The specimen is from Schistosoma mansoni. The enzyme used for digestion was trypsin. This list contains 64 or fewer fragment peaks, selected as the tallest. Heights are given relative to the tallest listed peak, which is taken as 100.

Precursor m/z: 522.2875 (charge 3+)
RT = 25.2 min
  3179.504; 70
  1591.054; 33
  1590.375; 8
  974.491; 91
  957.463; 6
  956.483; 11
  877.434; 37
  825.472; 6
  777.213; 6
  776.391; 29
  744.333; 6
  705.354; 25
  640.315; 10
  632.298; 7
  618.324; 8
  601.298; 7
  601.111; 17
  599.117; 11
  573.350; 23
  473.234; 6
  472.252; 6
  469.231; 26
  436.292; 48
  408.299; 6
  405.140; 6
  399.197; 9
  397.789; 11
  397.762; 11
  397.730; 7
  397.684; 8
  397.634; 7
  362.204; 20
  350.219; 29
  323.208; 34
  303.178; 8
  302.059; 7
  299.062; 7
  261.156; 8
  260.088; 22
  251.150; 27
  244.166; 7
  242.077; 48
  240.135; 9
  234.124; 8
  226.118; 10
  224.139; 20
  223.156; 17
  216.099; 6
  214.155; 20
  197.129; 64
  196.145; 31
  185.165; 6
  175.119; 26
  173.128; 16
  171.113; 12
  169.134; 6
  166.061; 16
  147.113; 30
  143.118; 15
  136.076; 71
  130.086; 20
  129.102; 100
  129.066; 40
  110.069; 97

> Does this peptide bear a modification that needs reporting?
No, none to report.

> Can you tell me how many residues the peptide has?
It has 14 residues.

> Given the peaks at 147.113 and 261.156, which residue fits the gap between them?
A residue mass of 114.043, that of asparagine (N), matches the observed gap of 114.043.

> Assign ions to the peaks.
147.113 → y1
261.156 → y2
362.204 → y3
618.324 → y5
705.354 → y6
776.391 → y7
877.434 → y8
974.491 → y9
129.102 → y1-H2O
130.086 → y1-NH3
472.252 → y4-H2O
473.234 → y4-NH3
601.298 → y5-NH3
956.483 → y9-H2O
957.463 → y9-NH3
224.139 → b2-H2O
323.208 → b3-H2O
436.292 → b4-H2O
573.350 → b5-H2O
214.155 → a2
350.219 → internal VIH

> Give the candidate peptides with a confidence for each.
{"QIVIHPTASQQTNK": "secure"}

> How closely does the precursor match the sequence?
Error +2.4 ppm vs. calculated m/z 522.2862.

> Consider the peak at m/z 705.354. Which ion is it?
m/z 705.354, ion y6, the last 6 residues (SQQTNK), charge 1+.

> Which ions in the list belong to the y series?
y1, y2, y3, y5, y6, y7, y8 and y9.